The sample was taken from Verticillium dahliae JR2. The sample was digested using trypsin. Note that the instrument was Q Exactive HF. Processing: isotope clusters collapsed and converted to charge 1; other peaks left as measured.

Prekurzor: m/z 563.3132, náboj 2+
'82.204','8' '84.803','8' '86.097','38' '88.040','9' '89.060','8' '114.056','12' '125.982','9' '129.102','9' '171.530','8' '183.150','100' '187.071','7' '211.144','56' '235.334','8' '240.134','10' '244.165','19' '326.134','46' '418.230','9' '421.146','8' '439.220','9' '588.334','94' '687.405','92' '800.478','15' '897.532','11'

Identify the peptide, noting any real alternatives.
1. [+42.0106]-ADPIVGLSSPK (0.99)

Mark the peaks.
{"imm. L/I": 86.097, "imm. D": 88.040, "b_1": 114.056, "y_1-H2O": 129.102, "internal PI-CO": 183.150, "internal PI": 211.144, "y_2": 244.165, "b_3": 326.134, "y_4": 418.230, "b_4": 439.220, "y_6": 588.334, "y_7": 687.405, "y_8": 800.478, "y_9": 897.532}

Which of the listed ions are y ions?
y2, y4, y6, y7, y8 and y9.

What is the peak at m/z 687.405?
The peak at m/z 687.405 belongs to y_7, i.e. the last 7 residues (VGLSSPK), charge 1+.